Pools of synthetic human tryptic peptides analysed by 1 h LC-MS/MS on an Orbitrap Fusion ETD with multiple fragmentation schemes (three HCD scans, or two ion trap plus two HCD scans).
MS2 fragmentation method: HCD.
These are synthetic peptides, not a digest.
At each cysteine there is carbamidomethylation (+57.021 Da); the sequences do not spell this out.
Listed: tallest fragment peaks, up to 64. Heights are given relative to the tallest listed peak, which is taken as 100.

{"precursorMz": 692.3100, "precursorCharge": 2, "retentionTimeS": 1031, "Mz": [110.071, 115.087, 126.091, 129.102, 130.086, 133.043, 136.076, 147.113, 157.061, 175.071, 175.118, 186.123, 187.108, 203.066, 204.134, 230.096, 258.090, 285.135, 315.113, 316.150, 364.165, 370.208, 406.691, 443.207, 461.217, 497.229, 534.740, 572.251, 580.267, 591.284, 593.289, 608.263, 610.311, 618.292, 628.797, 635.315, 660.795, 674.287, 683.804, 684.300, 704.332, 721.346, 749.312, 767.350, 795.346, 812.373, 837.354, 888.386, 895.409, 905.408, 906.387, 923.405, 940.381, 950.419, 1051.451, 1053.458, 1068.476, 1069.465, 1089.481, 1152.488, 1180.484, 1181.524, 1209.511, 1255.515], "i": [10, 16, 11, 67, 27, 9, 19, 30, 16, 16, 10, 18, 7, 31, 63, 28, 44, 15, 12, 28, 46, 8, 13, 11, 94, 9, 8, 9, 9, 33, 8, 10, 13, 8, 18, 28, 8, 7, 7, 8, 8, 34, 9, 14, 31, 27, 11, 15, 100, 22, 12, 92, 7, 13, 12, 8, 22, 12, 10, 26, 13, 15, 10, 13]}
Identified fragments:
  147.11 y1
  204.13 y2
  364.17 y3
  461.22 y4
  749.31 y6
  905.41 y7
  1068.48 y8
  534.74 y8²⁺
  591.28 y9²⁺
  203.07 b2
  316.15 b3
  635.32 b5
  795.35 b6
  923.41 b7
  1180.48 b9
  129.10 y1-H2O
  130.09 y1-NH3
  186.12 y2-H2O
  187.11 y2-NH3
  443.21 y4-H2O
  572.25 y5-NH3
  888.39 y7-NH3
  1051.45 y8-NH3
  618.29 b5-NH3
  175.07 a2
  767.35 a6
  895.41 a7
  1152.49 a9
  683.80 precursor-NH3²⁺
  230.10 internal-PC-CO
  258.09 internal-PC
  315.11 internal-PCG
  593.29 internal-LYRC
  608.26 internal-YRCQ
  133.04 imm(C(cam))
  136.08 imm(Y)
  684.30 precursor-NH3²⁺ isotope
Candidates, best first: {"SDLYRCQPCGK": "near certain, 99%"}
PTMs: only the fixed ones | Precursor mass error: -1.2 ppm | Precursor neutral mass: 1382.605 Da | Order taken from the database: S1-D2